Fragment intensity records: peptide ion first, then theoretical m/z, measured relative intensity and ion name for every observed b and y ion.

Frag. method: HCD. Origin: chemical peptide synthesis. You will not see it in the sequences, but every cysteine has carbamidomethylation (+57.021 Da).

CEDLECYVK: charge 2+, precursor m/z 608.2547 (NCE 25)
Peak: 147.1128, Intensity: 19 y1
Peak: 246.1812, Intensity: 10 y2
Peak: 290.0805, Intensity: 41 b2
Peak: 405.1075, Intensity: 31 b3
Peak: 409.2445, Intensity: 7 y3
Peak: 463.7180, Intensity: 1 y7 2+
Peak: 518.1915, Intensity: 8 b4
Peak: 569.2752, Intensity: 23 y4
Peak: 647.2341, Intensity: 5 b5
Peak: 698.3178, Intensity: 40 y5
Peak: 807.2648, Intensity: 3 b6
Peak: 811.4019, Intensity: 25 y6
Peak: 926.4288, Intensity: 100 y7
Peak: 970.3281, Intensity: 5 b7
Peak: 1055.4714, Intensity: 14 y8
Peak: 1069.3965, Intensity: 4 b8

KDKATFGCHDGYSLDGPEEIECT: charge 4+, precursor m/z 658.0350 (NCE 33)
Peak: 120.0655, Intensity: 76 y1
Peak: 244.1292, Intensity: 16 b2
Peak: 280.0962, Intensity: 78 y2
Peak: 489.8822, Intensity: 10 b13 3+
Peak: 580.7613, Intensity: 23 b10 2+
Peak: 584.9264, Intensity: 17 b16 3+
Peak: 690.8037, Intensity: 31 b12 2+
Peak: 734.3197, Intensity: 55 b13 2+
Peak: 790.8618, Intensity: 35 b14 2+
Peak: 848.3752, Intensity: 39 b15 2+
Peak: 876.8859, Intensity: 100 b16 2+
Peak: 989.9336, Intensity: 33 b18 2+
Peak: 1054.4550, Intensity: 49 b19 2+

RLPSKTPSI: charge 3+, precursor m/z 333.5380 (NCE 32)
Peak: 132.1019, Intensity: 66 y1
Peak: 219.1339, Intensity: 12 y2
Peak: 270.1924, Intensity: 100 b2
Peak: 316.1867, Intensity: 20 y3
Peak: 342.2136, Intensity: 22 b6 2+
Peak: 454.2773, Intensity: 31 b4
Peak: 582.3722, Intensity: 29 b5
Peak: 683.4199, Intensity: 8 b6

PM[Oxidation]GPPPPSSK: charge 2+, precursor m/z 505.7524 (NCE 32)
Peak: 147.1128, Intensity: 31 y1
Peak: 234.1448, Intensity: 23 y2
Peak: 245.0954, Intensity: 61 b2
Peak: 258.1448, Intensity: 5 y5 2+
Peak: 302.1169, Intensity: 24 b3
Peak: 355.1976, Intensity: 22 y7 2+
Peak: 399.1697, Intensity: 14 b4
Peak: 418.2296, Intensity: 30 y4
Peak: 457.2260, Intensity: 13 y9 2+
Peak: 496.2224, Intensity: 16 b5
Peak: 515.2824, Intensity: 34 y5
Peak: 593.2752, Intensity: 6 b6
Peak: 612.3351, Intensity: 48 y6
Peak: 709.3879, Intensity: 41 y7
Peak: 766.4094, Intensity: 100 y8
Peak: 913.4448, Intensity: 19 y9

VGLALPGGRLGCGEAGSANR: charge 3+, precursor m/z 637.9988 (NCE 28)
Peak: 157.0972, Intensity: 1 b2
Peak: 175.1190, Intensity: 1 y1
Peak: 270.1812, Intensity: 6 b3
Peak: 341.2183, Intensity: 11 b4
Peak: 360.1990, Intensity: 1 y3
Peak: 454.3024, Intensity: 6 b5
Peak: 461.1958, Intensity: 1 y9 2+
Peak: 504.2525, Intensity: 1 y5
Peak: 551.3552, Intensity: 1 b6
Peak: 575.2896, Intensity: 1 y6
Peak: 652.8098, Intensity: 1 y13 2+
Peak: 681.3206, Intensity: 3 y14 2+
Peak: 729.8470, Intensity: 100 y15 2+
Peak: 761.3536, Intensity: 1 y8
Peak: 786.3890, Intensity: 11 y16 2+
Peak: 821.9075, Intensity: 9 y17 2+
Peak: 878.4496, Intensity: 1 y18 2+
Peak: 906.9603, Intensity: 3 y19 2+

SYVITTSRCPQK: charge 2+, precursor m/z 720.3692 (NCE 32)
Peak: 147.1128, Intensity: 8 y1
Peak: 251.1026, Intensity: 100 b2
Peak: 350.1711, Intensity: 66 b3
Peak: 372.2242, Intensity: 11 y3
Peak: 463.2551, Intensity: 5 b4
Peak: 489.2453, Intensity: 10 y8 2+
Peak: 545.7873, Intensity: 20 y9 2+
Peak: 564.3028, Intensity: 6 b5
Peak: 595.3215, Intensity: 18 y10 2+
Peak: 688.3559, Intensity: 6 y5
Peak: 775.3879, Intensity: 18 y6
Peak: 876.4356, Intensity: 33 y7
Peak: 908.4836, Intensity: 7 b8
Peak: 977.4833, Intensity: 89 y8
Peak: 1068.5143, Intensity: 6 b9
Peak: 1090.5674, Intensity: 56 y9
Peak: 1189.6357, Intensity: 17 y10

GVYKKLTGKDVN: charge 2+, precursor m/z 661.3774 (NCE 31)
Peak: 133.0608, Intensity: 45 y1
Peak: 157.0972, Intensity: 9 b2
Peak: 320.1605, Intensity: 13 b3
Peak: 488.3029, Intensity: 20 b9 2+
Peak: 501.8008, Intensity: 16 y9 2+
Peak: 532.2725, Intensity: 15 y5
Peak: 545.8164, Intensity: 46 b10 2+
Peak: 576.3504, Intensity: 14 b5
Peak: 583.3324, Intensity: 31 y10 2+
Peak: 595.3506, Intensity: 100 b11 2+
Peak: 633.3203, Intensity: 25 y6
Peak: 689.4344, Intensity: 16 b6
Peak: 746.4043, Intensity: 22 y7
Peak: 790.4822, Intensity: 9 b7
Peak: 874.4993, Intensity: 34 y8
Peak: 1002.5942, Intensity: 6 y9

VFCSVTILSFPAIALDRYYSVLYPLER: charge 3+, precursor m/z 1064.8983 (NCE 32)
Peak: 175.1190, Intensity: 35 y1
Peak: 247.1441, Intensity: 34 b2
Peak: 407.1747, Intensity: 32 b3
Peak: 494.2068, Intensity: 10 b4
Peak: 514.2984, Intensity: 8 y4
Peak: 729.8906, Intensity: 26 y11 2+
Peak: 1020.0516, Intensity: 49 y17 2+
Peak: 1093.5858, Intensity: 35 y18 2+
Peak: 1137.1019, Intensity: 81 y19 2+
Peak: 1193.6439, Intensity: 100 y20 2+
Peak: 1250.1859, Intensity: 38 y21 2+
Peak: 1300.7098, Intensity: 76 y22 2+
Peak: 1322.6813, Intensity: 15 b12
Peak: 1350.2440, Intensity: 9 y23 2+
Peak: 1393.7600, Intensity: 18 y24 2+

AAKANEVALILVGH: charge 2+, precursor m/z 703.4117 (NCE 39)
Peak: 143.0815, Intensity: 6 b2
Peak: 156.0768, Intensity: 93 y1
Peak: 213.0982, Intensity: 100 y2
Peak: 271.1765, Intensity: 7 b3
Peak: 312.1666, Intensity: 31 y3
Peak: 342.2136, Intensity: 24 b4
Peak: 342.6874, Intensity: 1 b7 2+
Peak: 378.2060, Intensity: 2 b8 2+
Peak: 425.2507, Intensity: 17 y4
Peak: 434.7480, Intensity: 1 b9 2+
Peak: 456.2565, Intensity: 4 b5
Peak: 538.3348, Intensity: 4 y5
Peak: 585.2991, Intensity: 5 b6
Peak: 632.3746, Intensity: 1 y12 2+
Peak: 651.4188, Intensity: 2 y6
Peak: 667.8932, Intensity: 1 y13 2+
Peak: 684.3675, Intensity: 4 b7
Peak: 722.4559, Intensity: 3 y7
Peak: 755.4046, Intensity: 5 b8
Peak: 821.5244, Intensity: 1 y8
Peak: 868.4887, Intensity: 6 b9
Peak: 950.5670, Intensity: 1 y9
Peak: 981.5728, Intensity: 3 b10
Peak: 1064.6099, Intensity: 1 y10
Peak: 1094.6569, Intensity: 1 b11
Peak: 1135.6470, Intensity: 1 y11

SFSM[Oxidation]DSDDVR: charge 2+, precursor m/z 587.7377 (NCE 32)
Peak: 175.1190, Intensity: 13 y1
Peak: 235.1077, Intensity: 34 b2
Peak: 274.1874, Intensity: 100 y2
Peak: 322.1397, Intensity: 10 b3
Peak: 389.2143, Intensity: 11 y3
Peak: 427.1714, Intensity: 8 y7 2+
Peak: 469.1751, Intensity: 1 b4
Peak: 470.6875, Intensity: 18 y8 2+
Peak: 504.2412, Intensity: 9 y4
Peak: 544.2217, Intensity: 3 y9 2+
Peak: 584.2021, Intensity: 1 b5
Peak: 591.2733, Intensity: 36 y5
Peak: 706.3002, Intensity: 74 y6
Peak: 853.3356, Intensity: 18 y7
Peak: 940.3677, Intensity: 58 y8

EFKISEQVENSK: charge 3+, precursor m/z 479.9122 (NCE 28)
Peak: 147.1128, Intensity: 7 y1
Peak: 234.1448, Intensity: 17 y2
Peak: 239.1188, Intensity: 1 y4 2+
Peak: 277.1183, Intensity: 1 b2
Peak: 288.6530, Intensity: 10 y5 2+
Peak: 303.1683, Intensity: 1 b5 2+
Peak: 348.1878, Intensity: 28 y3
Peak: 352.6823, Intensity: 4 y6 2+
Peak: 431.7189, Intensity: 3 b7 2+
Peak: 460.7196, Intensity: 1 y8 2+
Peak: 477.2303, Intensity: 100 y4
Peak: 517.2617, Intensity: 1 y9 2+
Peak: 518.2973, Intensity: 2 b4
Peak: 576.2988, Intensity: 96 y5
Peak: 581.3091, Intensity: 20 y10 2+
Peak: 605.3293, Intensity: 2 b5
Peak: 654.8433, Intensity: 4 y11 2+
Peak: 704.3574, Intensity: 18 y6
Peak: 734.3719, Intensity: 9 b6
Peak: 833.4000, Intensity: 2 y7
Peak: 862.4305, Intensity: 3 b7
Peak: 920.4319, Intensity: 3 y8
Peak: 961.4989, Intensity: 1 b8
Peak: 1033.5160, Intensity: 2 y9